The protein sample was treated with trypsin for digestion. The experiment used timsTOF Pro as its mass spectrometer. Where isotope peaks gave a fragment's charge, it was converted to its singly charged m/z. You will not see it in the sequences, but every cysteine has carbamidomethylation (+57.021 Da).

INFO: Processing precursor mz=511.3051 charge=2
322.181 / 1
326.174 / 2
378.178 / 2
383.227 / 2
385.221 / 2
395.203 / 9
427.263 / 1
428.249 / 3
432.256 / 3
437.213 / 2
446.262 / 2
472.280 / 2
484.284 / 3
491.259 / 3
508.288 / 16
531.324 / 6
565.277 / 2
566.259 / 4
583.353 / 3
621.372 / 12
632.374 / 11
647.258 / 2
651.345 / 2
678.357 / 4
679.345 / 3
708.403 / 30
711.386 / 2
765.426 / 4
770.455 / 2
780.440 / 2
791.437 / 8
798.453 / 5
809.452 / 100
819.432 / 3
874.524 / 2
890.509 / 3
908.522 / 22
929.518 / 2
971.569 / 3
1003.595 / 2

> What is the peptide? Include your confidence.
IVTSLLGYR
Reliability: firm
Close rivals: none close

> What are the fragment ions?
378.178 y3-NH3, 383.227 b4-H2O, 395.203 y3, 491.259 y4-NH3, 508.288 y4, 621.372 y5, 708.403 y6, 791.437 y7-H2O, 809.452 y7, 890.509 y8-H2O, 908.522 y8

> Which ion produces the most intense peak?
Peak m/z 809.452 -> y7: the last 7 residues (TSLLGYR), charge 1+.

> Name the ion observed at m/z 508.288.
Ion y4 is the peak at m/z 508.288: the last 4 residues (LGYR), charge 1+.

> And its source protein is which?
CD109 antigen (CD109, Q6YHK3), residues 1052 to 1060.